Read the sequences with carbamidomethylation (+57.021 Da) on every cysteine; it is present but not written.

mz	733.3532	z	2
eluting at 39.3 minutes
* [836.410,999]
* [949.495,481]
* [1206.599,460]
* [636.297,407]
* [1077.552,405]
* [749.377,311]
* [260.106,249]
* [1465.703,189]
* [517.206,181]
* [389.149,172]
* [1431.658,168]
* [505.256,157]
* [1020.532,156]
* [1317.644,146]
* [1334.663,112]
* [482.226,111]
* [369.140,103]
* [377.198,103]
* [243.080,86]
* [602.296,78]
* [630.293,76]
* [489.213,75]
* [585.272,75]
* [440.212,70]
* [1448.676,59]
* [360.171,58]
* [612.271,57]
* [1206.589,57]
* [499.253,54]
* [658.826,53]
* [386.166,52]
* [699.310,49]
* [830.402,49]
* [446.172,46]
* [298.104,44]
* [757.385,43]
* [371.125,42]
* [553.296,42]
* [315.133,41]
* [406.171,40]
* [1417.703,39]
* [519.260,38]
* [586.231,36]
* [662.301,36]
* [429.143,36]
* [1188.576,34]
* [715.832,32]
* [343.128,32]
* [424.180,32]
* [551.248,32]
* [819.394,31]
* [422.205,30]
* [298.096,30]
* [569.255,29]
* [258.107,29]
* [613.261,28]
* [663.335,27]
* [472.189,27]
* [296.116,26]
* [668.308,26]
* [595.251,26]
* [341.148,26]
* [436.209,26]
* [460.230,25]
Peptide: MQEGALSLMQMAR
Confidence: 0.99
Molecular formula: C59H104N18O19S3
Explained intensity: 78%
Source protein: Acetyl-coenzyme A carboxylase carboxyl transferase subunit beta (accD, B8H660)
Position in protein: 188-200
Order not shown by the fragments: M11-R13
Peak annotations: 836.410 y7 | 949.495 y8 | 1206.599 y11 | 636.297 y5 | 1077.552 y10 | 749.377 y6 | 260.106 b2 | 1465.703 precursor | 517.206 b5 | 389.149 b3 | 505.256 y4 | 1020.532 y9 | 1317.644 y12-NH3 | 1334.663 y12 | 377.198 y3 | 243.080 b2-NH3 | 602.296 a6 | 630.293 b6 | 489.213 a5 | 360.171 y3-NH3 | 658.826 y12-H2O 2+ | 386.166 internal QEGA | 699.310 b7-H2O | 830.402 b8 | 446.172 b4 | 315.133 internal QEG | 429.143 b4-NH3 | 1188.576 y11-H2O | 819.394 y7-NH3 | 258.107 internal QE | 613.261 b6-NH3

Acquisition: The sample is from Caulobacter vibrioides NA1000. Sample conditions: strain: NA1000; material: whole cells. Enzyme: trypsin. The instrument used was timsTOF Pro.